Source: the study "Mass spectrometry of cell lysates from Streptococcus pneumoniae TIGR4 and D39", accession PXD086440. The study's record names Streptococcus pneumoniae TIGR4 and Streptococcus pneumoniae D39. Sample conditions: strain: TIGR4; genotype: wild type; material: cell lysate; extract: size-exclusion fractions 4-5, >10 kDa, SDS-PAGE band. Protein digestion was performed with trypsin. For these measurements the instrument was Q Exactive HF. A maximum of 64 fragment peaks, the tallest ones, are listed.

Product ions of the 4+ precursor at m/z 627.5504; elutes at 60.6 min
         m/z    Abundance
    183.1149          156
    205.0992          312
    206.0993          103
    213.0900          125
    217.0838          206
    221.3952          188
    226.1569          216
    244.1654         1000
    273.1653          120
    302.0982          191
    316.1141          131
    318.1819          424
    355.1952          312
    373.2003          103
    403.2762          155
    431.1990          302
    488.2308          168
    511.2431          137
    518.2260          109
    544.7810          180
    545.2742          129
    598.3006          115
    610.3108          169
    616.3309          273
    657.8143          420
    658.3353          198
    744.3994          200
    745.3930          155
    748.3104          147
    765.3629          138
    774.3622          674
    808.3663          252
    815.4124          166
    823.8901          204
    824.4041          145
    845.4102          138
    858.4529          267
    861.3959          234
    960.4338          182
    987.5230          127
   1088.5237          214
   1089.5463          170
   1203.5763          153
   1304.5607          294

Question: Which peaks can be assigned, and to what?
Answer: 205.0992 (b_2); 244.1654 (y_2); 302.0982 (DGE internal); 316.1141 (GEE internal); 318.1819 (b_3); 355.1952 (y_3-H2O); 488.2308 (y_4); 544.7810 (y_9 2+); 616.3309 (y_5); 657.8143 (y_11-NH3 2+); 765.3629 (y_13-H2O 2+); 774.3622 (y_13 2+); 823.8901 (y_14 2+); 858.4529 (y_7); 861.3959 (b_8); 987.5230 (y_8); 1203.5763 (y_10)

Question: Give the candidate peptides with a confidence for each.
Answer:
1) FGLIDGEEVSEQDTENKKDEPK - high, 99%

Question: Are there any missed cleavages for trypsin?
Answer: Missed cleavage count: 2; located after K17 and K18.

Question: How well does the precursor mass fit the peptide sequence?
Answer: Calculated m/z: 627.5501; error: +0.6 ppm.